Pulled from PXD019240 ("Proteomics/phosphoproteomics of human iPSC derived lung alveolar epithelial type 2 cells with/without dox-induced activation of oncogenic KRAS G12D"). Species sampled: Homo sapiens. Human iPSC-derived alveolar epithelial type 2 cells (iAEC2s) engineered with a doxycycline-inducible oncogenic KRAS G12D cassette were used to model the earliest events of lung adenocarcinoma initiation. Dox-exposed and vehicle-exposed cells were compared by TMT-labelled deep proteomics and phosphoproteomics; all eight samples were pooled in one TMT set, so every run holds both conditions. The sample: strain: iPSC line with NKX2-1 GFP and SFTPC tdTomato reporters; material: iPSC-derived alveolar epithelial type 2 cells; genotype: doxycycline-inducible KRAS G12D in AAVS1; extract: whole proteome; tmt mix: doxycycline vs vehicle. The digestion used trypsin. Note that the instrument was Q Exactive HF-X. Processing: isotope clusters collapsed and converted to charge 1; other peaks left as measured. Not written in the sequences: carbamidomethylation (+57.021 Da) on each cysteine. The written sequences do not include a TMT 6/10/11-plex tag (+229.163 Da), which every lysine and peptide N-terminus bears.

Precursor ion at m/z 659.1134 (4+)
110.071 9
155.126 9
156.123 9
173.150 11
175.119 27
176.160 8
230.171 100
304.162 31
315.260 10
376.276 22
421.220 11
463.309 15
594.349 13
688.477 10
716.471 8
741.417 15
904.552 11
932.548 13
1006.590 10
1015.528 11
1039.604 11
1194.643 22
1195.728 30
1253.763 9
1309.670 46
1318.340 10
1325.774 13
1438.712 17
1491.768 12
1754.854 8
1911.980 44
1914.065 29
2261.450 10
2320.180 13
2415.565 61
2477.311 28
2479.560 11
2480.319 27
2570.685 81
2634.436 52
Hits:
* KESEFDDEPKFMSK 99%
PTMs: only the fixed ones
Calculated mass: 2632.4230 Da
Precursor error: +0.6 ppm
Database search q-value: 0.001
Observed mass: 2632.424 Da
Residues the ladder does not order: K1-E2, S3-E4, F5-D6, P9-K10
Peak assignments: 230.171: cleaved tag, 376.276: y1, 463.309: y2, 594.349: y3, 688.477: a2, 716.471: b2, 741.417: y4, 904.552: a4, 932.548: b4, 1194.643: b6, 1195.728: y6, 1309.670: b7, 1438.712: b8